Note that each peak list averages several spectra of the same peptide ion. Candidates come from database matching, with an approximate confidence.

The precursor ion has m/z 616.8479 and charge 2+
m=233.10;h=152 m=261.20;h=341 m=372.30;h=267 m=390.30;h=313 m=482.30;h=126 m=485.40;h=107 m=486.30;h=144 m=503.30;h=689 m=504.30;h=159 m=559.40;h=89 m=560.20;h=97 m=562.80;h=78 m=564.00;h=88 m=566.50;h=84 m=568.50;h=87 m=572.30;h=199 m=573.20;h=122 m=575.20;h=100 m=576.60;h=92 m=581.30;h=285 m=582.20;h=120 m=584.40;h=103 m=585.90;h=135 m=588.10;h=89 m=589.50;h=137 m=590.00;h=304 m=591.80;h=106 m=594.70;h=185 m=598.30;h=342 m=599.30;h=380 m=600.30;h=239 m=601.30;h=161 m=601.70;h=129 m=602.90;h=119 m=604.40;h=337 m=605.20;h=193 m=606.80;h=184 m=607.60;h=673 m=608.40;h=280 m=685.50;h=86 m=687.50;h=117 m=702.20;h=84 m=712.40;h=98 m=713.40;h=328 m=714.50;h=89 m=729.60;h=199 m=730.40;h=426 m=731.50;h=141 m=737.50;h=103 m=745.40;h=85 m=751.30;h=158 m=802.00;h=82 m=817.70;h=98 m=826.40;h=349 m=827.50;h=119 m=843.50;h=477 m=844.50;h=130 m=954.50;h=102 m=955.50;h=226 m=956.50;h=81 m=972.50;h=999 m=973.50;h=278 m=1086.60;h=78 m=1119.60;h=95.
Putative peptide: IFENLILENK
Probability: 99%
Matched intensity: 53%; Backbone bonds with an ion: 6 of 9; Source protein: Uncharacterized J domain-containing protein C4H3.01 (SPAC4H3.01, Q10209); Position in protein: 368-377; Protein's organism: Schizosaccharomyces pombe
Fragment annotation: 233.10 (a2) | 261.20 (y2 or b2) | 372.30 (b3-H2O or y3-H2O) | 390.30 (y3 or b3) | 486.30 (b4-H2O or y4-NH3) | 503.30 (y4) | 504.30 (b4) | 599.30 (b5-H2O) | 607.60 (parent-H2O++) | 712.40 (b6-H2O or y6-NH3) | 713.40 (b6-NH3) | 714.50 (b6-NH3 isotope) | 729.60 (y6) | 730.40 (b6) | 731.50 (b6 isotope) | 843.50 (y7) | 844.50 (y7 isotope) | 954.50 (b8-H2O or y8-H2O) | 955.50 (b8-NH3 or y8-NH3) | 972.50 (y8) | 973.50 (y8 isotope) | 1086.60 (b9) | 1119.60 (y9)

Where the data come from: Source species: Schizosaccharomyces pombe. Fragmentation technique: CID. Fragment m/z values are accurate only to about 0.5.